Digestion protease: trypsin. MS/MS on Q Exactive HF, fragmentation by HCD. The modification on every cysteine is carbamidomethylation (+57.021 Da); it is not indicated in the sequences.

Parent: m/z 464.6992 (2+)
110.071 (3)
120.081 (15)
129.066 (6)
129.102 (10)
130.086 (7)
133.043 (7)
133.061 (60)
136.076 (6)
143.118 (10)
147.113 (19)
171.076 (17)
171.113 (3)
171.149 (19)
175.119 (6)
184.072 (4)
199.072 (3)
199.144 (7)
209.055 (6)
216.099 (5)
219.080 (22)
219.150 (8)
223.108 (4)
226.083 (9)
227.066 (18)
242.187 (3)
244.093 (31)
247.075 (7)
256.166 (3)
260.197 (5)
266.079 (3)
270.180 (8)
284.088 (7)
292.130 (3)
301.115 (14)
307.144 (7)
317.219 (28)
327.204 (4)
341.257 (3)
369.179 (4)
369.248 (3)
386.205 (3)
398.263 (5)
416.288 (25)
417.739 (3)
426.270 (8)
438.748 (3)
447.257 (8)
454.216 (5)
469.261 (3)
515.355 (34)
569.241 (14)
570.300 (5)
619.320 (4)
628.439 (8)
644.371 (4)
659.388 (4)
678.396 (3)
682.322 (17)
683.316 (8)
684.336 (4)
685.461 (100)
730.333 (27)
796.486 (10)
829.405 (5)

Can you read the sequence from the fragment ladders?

The neutral mass calculated from the precursor m/z 464.6992 and charge 2+ is 927.384 Da.

y ladder, read from the C-terminal end, beginning with water plus a proton (19.018):
y1 147.113: +128.095 = K
y2 307.144: +160.031 = C(+57.02)
y3 454.216: +147.072 = F
y4 569.241: +115.025 = D
y5 682.322: +113.081 = L/I
Difference between MH+ and the last y ion: 246.07 = a gap that could be D + M

Reading, N- to C-terminus: (246.07 Da)LDFCK (unresolved stretches are given as masses). Each L may be isoleucine.

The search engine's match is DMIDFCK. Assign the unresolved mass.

246.07: DM, 246.067 by calculation
Whole peptide: calculated 927.383 Da, measured 927.384.

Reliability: near certain, 99%
Peak identities: imm F 120.081; y1-H2O 129.102; y1-NH3 130.086; imm C(cam) 133.043; y1 147.113; a2 219.080; b2 247.075; y2 307.144; y3 454.216; y4 569.241; y5 682.322
Further peaks fit a co-eluting peptide: DQGIVVGIK (2+, m/z 464.78): b2 244.093; y2 260.197; b3 301.115; y3 317.219; y4 416.288; y5 515.355; y6 628.439; y7 685.461